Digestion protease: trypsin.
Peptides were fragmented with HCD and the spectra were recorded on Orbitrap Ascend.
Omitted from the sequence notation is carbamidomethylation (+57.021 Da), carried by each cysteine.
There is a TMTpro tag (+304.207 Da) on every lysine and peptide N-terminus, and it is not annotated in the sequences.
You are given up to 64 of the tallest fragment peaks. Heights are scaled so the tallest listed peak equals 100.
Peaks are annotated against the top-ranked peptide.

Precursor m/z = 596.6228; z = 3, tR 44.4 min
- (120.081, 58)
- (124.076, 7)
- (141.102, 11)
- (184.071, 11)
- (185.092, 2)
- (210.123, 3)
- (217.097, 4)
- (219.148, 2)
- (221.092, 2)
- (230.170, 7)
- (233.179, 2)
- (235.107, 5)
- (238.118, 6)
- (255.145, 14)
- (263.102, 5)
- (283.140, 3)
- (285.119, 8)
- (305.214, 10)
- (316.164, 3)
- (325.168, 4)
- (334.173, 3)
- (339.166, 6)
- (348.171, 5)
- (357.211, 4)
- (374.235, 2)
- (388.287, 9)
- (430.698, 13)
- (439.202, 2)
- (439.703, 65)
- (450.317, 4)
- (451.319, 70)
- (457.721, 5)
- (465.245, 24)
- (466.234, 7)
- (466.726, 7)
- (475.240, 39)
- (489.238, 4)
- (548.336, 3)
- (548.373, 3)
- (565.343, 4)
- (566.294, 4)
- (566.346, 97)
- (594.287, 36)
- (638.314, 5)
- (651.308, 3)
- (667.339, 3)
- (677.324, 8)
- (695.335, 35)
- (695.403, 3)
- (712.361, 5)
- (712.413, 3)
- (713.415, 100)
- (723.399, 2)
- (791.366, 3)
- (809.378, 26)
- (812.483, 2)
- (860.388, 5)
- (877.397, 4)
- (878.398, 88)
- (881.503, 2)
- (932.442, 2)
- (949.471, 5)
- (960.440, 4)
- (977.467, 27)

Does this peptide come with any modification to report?
Yes - phosphorylation on S5.

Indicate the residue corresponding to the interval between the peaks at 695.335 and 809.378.
Observed 114.043, residue mass 114.043, matched to asparagine (N).

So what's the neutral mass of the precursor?
The calculation (m/z − 1.00728) × 3 returns 1786.847 Da.

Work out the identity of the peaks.
451.319,y1
566.346,y2
713.415,y3
357.211,y3²⁺
812.483,y4
465.245,b1
594.287,b2
695.335,b3
809.378,b4
548.336,y2-H2O
695.403,y3-H2O
881.503,y5-H3PO4
677.324,b3-H2O
791.366,b4-H2O
878.398,b5-H3PO4
977.467,b6-H3PO4
566.294,a2
667.339,a3
235.107,internal FD-CO
263.102,internal FD
120.081,imm F
305.214,whole tag

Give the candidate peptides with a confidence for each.
CETNS[Phospho]VFDK
Confidence: near certain, 99%

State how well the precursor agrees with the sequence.
Theoretical m/z = 596.6225, thus error = +0.4 ppm.

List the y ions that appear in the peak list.
y1, y2, y3 and y4.

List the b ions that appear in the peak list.
b1, b2, b3 and b4.

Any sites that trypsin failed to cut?
Zero.